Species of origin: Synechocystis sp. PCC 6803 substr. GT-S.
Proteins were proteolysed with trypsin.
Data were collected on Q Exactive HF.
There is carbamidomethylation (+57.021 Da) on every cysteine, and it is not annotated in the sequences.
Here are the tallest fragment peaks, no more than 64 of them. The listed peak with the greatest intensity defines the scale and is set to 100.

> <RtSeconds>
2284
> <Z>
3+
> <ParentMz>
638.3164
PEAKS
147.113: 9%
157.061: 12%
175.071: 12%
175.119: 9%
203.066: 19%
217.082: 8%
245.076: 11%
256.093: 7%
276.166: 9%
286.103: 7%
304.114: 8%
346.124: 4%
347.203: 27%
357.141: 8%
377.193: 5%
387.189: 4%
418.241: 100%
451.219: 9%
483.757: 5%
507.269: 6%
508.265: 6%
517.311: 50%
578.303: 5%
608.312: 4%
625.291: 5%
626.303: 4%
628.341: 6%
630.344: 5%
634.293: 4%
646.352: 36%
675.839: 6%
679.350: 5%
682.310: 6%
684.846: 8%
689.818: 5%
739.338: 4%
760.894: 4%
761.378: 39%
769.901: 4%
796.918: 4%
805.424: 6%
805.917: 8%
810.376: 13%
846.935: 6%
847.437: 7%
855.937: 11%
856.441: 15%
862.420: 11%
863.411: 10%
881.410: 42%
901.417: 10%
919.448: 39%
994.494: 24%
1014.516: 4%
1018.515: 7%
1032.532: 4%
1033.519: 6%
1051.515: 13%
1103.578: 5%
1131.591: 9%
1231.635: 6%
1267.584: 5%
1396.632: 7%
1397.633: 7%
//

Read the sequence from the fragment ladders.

The neutral mass is 1911.927 Da for the 3+ precursor at m/z 638.3164.

y ladder (C-terminus first), start = water + proton (19.018):
y1 175.119: +156.101 = R
y2 276.166: +101.047 = T
y3 347.203: +71.037 = A
y4 418.241: +71.038 = A
y5 517.311: +99.070 = V
y6 646.352: +129.041 = E
y7 761.378: +115.026 = D
y8 862.420: +101.042 = T
y9 919.448: +57.028 = G
y10 1032.532: +113.084 = L/I
y11 1103.578: +71.046 = A
y? 1231.635: +128.057 = a gap consistent with Q, or A + G
From the last y ion to the intact peptide (MH+): 681.30 = a stretch that the mass alone does not identify

The b-ion series, read from the N-terminus, with a start of 1.007 (one proton):
b2 203.066: +202.059 = a gap consistent with A + M, or D + S
b3 304.114: +101.048 = T
b? 682.310: +378.196 = a stretch that the mass alone does not identify
b? 739.338: +57.028 = G
b? 810.376: +71.038 = A
b? 881.410: +71.034 = A
b? 994.494: +113.084 = L/I
b? 1051.515: +57.021 = G
b? 1267.584: +216.069 = a gap consistent with D + T, or E + S
b? 1396.632: +129.048 = E

Reading, N- to C-terminus: [202.059 Da]T[378.196 Da]GAALGTDEVAATR (unresolved stretches are given as masses). L stands for leucine or isoleucine, which have the same mass.

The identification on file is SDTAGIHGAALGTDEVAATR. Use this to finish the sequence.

202.059: SD, 202.059 by calculation
378.196: AGIH, 378.202 by calculation
The peptide's calculated mass is 1911.929 Da.

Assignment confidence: high, 99%
Fragment assignments: 175.07 -> a2, 175.12 -> y1, 203.07 -> b2, 217.08 -> int(DT), 245.08 -> int(DE), 276.17 -> y2, 286.10 -> b3-H2O, 304.11 -> b3, 346.12 -> int(TDE), 347.20 -> y3, 357.14 -> b4-H2O, 387.19 -> int(LGTD), 418.24 -> y4, 451.22 -> y9-H2O^2, 517.31 -> y5, 625.29 -> b14-H2O^2, 628.34 -> y6-H2O, 634.29 -> b14^2, 646.35 -> y6, 675.84 -> y14-H2O^2, 682.31 -> b7, 684.85 -> y14^2, 689.82 -> b15-H2O^2, 739.34 -> b8, 760.89 -> y16-H2O^2, 761.38 -> y7, 769.90 -> y16^2, 805.42 -> y17^2, 810.38 -> b9, 846.94 -> y18-H2O^2, 847.44 -> y18-H2O^2 iso1, 855.94 -> y18^2, 856.44 -> y18^2 iso1, 862.42 -> y8, 881.41 -> b10, 919.45 -> y9, 994.49 -> b11, 1014.52 -> y10-H2O, 1032.53 -> y10, 1051.52 -> b12, 1103.58 -> y11, 1231.64 -> y13, 1267.58 -> b14, 1396.63 -> b15, 1397.63 -> b15 iso1